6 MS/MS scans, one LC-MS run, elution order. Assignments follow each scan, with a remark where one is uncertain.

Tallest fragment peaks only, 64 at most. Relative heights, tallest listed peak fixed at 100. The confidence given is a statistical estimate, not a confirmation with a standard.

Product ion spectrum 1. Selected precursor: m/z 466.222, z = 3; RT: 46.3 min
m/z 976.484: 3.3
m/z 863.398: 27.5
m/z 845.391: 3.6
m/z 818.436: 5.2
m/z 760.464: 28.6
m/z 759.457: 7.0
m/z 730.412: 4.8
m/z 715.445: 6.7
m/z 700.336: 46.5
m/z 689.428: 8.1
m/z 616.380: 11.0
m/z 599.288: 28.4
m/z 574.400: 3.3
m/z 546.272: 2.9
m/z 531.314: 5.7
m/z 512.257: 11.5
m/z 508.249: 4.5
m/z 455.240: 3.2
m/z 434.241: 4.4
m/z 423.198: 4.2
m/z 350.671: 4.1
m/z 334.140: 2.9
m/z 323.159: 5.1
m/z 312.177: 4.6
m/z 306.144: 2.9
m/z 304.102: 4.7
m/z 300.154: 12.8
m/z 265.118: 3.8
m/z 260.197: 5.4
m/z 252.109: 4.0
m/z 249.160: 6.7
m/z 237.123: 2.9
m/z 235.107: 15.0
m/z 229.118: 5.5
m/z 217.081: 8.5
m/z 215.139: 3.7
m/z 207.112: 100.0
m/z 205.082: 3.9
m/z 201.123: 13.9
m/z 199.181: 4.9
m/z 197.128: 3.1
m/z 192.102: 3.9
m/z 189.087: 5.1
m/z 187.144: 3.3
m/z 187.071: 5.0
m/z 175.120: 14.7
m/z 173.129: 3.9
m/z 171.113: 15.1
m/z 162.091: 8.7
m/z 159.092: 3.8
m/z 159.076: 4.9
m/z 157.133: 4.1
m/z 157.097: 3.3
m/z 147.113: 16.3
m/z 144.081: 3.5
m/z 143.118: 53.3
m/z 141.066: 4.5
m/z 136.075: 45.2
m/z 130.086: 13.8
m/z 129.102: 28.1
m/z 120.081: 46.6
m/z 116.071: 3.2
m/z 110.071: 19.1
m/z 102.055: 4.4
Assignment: SFADLYTSGE(+14.02)HR (confidence 90%)
Observed mass: 1395.644 Da
Residues whose order the peaks leave open: S1-F2
Peak labels:
mz,ion
175.120,y1
312.177,y2
455.240,y3
512.257,y4
599.288,y5
700.336,y6
350.671,y6^2
863.398,y7
976.484,y8
235.107,b2
306.144,b3
845.391,y7-18
423.198,y7-18^2
207.112,a2
159.076,AD-28 internal
187.071,AD internal
189.087,TS internal
201.123,DL-28 internal
229.118,DL internal
237.123,YT-28 internal
265.118,YT internal
300.154,ADL internal
334.140,FAD internal
110.071,H immonium
120.081,F immonium
136.075,Y immonium

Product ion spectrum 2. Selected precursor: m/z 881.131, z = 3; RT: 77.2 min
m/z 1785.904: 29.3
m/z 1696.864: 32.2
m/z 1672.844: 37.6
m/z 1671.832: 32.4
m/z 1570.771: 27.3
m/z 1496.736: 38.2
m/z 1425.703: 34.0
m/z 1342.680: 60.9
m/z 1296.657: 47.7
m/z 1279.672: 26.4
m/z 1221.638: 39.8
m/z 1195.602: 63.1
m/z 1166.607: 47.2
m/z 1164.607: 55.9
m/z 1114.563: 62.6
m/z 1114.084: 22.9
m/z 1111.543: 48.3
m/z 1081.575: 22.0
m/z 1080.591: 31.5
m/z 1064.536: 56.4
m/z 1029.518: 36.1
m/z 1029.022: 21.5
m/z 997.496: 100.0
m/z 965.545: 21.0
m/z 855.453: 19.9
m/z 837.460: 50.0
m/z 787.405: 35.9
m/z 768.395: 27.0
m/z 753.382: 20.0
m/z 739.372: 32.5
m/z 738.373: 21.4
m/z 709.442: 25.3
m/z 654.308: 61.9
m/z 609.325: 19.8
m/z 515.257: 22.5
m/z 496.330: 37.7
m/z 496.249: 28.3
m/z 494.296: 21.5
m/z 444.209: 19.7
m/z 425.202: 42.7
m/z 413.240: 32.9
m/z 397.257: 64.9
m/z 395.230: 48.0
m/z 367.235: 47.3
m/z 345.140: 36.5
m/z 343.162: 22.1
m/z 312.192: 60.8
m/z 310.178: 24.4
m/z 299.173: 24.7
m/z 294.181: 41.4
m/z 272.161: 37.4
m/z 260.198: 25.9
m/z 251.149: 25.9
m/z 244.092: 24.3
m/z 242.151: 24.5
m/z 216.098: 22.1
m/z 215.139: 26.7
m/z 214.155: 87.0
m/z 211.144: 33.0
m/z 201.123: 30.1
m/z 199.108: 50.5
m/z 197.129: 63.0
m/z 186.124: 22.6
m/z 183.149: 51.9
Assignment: TPITVANFVSLAEGKNPFVSEQYK selected as M+2 (confidence 99%)
Observed mass: 2640.371 Da (M+2 peak)
Residues whose order the peaks leave open: T1-P2, N7-V9, S10-L11, G14-K15, P17-F18, S20-Q22, Y23-K24
Peak labels:
mz,ion
310.178,y2
654.308,y5
753.382,y6
997.496,y8
1111.543,y9
1296.657,y11
1425.703,y12
1496.736,y13
1696.864,y15
1029.022,y18^2
1064.536,y19^2
1114.084,y20^2
1164.607,y21^2
199.108,b2
312.192,b3
413.240,b4
1221.638,y10-18
294.181,b3-18
395.230,b4-18
494.296,b5-18
272.161,TVA internal
345.140,SEQ internal
444.209,VSEQ internal
1029.518,y18^2 isotope

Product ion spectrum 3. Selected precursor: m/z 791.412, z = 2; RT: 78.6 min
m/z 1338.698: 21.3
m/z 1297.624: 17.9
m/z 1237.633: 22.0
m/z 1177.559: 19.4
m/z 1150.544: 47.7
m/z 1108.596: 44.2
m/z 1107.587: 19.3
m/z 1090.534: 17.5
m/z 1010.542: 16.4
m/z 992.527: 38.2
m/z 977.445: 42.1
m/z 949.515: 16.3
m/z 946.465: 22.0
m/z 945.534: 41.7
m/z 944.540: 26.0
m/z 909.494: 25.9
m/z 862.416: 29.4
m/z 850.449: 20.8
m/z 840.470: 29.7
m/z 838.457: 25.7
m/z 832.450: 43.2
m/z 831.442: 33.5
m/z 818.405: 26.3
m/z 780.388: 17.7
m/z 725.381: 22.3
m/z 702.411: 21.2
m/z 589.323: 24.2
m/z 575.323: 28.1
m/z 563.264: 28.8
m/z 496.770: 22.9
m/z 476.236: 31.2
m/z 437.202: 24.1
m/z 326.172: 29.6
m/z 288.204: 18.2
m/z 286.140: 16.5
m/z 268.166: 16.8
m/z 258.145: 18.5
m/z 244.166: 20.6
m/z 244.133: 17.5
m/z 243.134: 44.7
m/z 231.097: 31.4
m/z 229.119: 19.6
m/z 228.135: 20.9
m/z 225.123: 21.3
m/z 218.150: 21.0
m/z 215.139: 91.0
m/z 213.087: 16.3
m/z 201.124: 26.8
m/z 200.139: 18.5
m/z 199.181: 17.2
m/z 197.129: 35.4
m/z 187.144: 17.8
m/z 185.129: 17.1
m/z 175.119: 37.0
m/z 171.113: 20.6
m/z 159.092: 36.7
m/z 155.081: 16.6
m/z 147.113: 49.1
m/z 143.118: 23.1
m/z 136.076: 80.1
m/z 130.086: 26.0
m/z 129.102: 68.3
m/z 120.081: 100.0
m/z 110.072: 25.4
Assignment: ELTEYLELLEEAK selected as M+2 (confidence 99%)
Observed mass: 1580.809 Da (M+2 peak)
Residues whose order the peaks leave open: E1-L2, T3-E4
Peak labels:
mz,ion
147.113,y1
218.150,y2
476.236,y4
589.323,y5
702.411,y6
831.442,y7
944.540,y8
1107.587,y9
243.134,b2
129.102,y1-18
130.086,y1-17
200.139,y2-18
201.124,y2-17
225.123,b2-18
326.172,b3-18
215.139,a2
136.076,Y immonium
832.450,y7 isotope
1108.596,y9 isotope

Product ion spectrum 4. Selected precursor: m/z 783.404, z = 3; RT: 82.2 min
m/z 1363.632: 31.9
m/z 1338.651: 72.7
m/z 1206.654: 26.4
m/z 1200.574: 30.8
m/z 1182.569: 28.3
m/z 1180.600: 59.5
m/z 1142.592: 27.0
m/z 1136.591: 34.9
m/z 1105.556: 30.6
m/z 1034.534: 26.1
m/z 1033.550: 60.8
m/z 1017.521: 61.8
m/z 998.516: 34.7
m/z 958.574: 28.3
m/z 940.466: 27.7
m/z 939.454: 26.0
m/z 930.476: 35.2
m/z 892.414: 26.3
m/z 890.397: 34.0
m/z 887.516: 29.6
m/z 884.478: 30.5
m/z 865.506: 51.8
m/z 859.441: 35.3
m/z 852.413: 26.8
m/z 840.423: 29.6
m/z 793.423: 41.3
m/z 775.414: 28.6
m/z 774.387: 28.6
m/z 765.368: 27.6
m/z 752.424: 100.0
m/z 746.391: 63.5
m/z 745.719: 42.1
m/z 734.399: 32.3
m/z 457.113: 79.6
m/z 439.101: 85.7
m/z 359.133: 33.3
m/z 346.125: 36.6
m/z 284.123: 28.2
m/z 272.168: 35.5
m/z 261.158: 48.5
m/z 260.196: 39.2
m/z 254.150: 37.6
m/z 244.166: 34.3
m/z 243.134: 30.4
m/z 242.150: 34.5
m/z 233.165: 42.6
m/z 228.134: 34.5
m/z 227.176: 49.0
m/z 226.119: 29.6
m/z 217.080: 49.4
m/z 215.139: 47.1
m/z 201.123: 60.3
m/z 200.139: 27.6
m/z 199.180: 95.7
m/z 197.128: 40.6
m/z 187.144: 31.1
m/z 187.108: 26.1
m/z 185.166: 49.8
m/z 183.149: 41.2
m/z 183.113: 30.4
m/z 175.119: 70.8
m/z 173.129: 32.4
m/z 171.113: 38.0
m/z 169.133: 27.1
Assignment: GSTAAVLASLIYGTNTNDLFYR selected as M+1 (confidence 40%)
Observed mass: 2347.190 Da (M+1 peak)
Peak labels:
mz,ion
175.119,y1
243.134,y3^2
1200.574,y10
1363.632,y11
1182.569,y10-18
1136.591,y21-18^2

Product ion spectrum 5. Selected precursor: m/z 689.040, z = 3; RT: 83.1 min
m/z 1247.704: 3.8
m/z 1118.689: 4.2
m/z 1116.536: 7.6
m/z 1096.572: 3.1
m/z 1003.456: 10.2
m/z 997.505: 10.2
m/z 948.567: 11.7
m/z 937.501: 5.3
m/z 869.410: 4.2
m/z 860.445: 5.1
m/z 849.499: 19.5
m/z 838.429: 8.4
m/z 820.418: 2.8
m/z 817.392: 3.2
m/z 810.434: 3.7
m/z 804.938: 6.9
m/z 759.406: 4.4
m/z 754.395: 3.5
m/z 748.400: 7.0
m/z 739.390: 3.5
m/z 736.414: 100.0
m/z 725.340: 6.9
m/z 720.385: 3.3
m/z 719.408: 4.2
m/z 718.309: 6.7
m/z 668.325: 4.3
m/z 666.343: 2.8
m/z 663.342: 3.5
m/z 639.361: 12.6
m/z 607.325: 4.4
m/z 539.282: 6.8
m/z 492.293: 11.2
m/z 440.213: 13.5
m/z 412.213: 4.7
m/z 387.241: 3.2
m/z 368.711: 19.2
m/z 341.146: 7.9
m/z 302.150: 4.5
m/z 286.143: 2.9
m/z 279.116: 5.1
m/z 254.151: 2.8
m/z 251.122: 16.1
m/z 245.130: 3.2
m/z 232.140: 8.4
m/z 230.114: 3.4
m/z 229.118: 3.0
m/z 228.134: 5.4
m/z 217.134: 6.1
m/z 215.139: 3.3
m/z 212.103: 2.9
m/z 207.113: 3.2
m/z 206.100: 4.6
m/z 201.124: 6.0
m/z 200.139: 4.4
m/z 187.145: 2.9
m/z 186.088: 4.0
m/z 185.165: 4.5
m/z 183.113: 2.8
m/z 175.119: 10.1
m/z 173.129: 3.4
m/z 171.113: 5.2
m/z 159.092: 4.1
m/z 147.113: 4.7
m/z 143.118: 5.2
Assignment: MFPDQVVEGLVIPFGIFR selected as M+1 (confidence 99%)
Observed mass: 2064.098 Da (M+1 peak)
Residues whose order the peaks leave open: M1-F2, P3-V7, E8-G9, G15-F17
Peak labels:
mz,ion
175.119,y1
492.293,y4
639.361,y5
736.414,y6
368.711,y6^2
849.499,y7
948.567,y8
1247.704,y11
279.116,b2
817.392,b7
1003.456,b9
1116.536,b10
251.122,a2
143.118,GL-28 internal
171.113,GL internal
200.139,QV-28 internal
201.124,VE-28 internal
217.134,FP-28 internal
228.134,QV internal
229.118,VE internal
245.130,FP internal
302.150,PFG internal
341.146,PDQ internal
440.213,PDQV internal
539.282,PDQVV internal
668.325,PDQVVE internal

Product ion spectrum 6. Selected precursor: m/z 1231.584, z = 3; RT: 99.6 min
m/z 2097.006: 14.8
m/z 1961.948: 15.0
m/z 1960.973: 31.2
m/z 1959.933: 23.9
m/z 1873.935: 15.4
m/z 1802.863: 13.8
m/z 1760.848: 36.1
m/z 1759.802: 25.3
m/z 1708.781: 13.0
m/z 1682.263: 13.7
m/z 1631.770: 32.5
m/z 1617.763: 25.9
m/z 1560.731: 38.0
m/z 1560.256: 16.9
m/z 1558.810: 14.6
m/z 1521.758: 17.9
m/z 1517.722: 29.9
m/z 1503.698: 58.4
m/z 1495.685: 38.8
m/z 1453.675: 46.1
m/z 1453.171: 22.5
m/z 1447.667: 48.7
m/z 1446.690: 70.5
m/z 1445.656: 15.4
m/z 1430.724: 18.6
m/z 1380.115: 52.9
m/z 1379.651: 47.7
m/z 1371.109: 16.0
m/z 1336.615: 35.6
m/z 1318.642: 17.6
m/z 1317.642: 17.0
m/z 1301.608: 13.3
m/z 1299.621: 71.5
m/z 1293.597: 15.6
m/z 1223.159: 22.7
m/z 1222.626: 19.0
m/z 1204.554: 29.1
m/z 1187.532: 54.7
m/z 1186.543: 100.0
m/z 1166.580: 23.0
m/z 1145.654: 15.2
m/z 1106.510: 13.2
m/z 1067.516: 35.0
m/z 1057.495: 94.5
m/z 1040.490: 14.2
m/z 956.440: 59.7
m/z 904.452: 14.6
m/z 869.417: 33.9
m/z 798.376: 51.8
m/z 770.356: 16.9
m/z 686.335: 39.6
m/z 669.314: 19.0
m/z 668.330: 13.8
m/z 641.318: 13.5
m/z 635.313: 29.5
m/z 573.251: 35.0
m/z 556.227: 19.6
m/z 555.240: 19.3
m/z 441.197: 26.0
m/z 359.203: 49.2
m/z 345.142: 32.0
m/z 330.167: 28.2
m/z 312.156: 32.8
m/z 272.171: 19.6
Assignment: DLTENITFSSNNSATHSLQNAFLETSAYFESPR selected as M+1 (confidence 60%); else DLTENITFSSNN(+0.98)SATHSLQNAFLETSAYFESPR (confidence 20%); else DLTENITFSSN(+0.98)NSATHSLQNAFLETSAYFESPR (confidence 20%)
The extra dalton could be deamidation or an isotope peak.
Observed mass: 3691.730 Da (M+1 peak)
Peak labels for the first candidate:
mz,ion
272.171,y2
359.203,y3
635.313,y5
798.376,y6
869.417,y7
956.440,y8
1057.495,y9
1186.543,y10
1299.621,y11
1446.690,y12
1517.722,y13
1631.770,y14
1959.933,y17
2097.006,y18
1379.651,y25^2
1453.171,y26^2
1503.698,y27^2
1560.256,y28^2
330.167,b3
573.251,b5
686.335,b6
1336.615,b12
1447.667,b27^2
641.318,y11-18^2
1040.490,y18-17^2
1371.109,y25-17^2
312.156,b3-18
441.197,b4-18
555.240,b5-18
556.227,b5-17
668.330,b6-18
669.314,b6-17
770.356,b7-17
1204.554,b11-18
345.142,TEN internal
1453.675,y26^2 isotope

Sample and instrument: The sample is from Maribacter sp. MAR_2009_72. Sample conditions: strain: MAR_2009_72 (DSM 29384); material: cells; medium: HaHa_100V with 0.3 g/L casamino acids; treatment: galactose; dose: 2 g/L; time: harvest at OD600 0.25. The digest was prepared with trypsin. Measured on Q Exactive HF (HCD).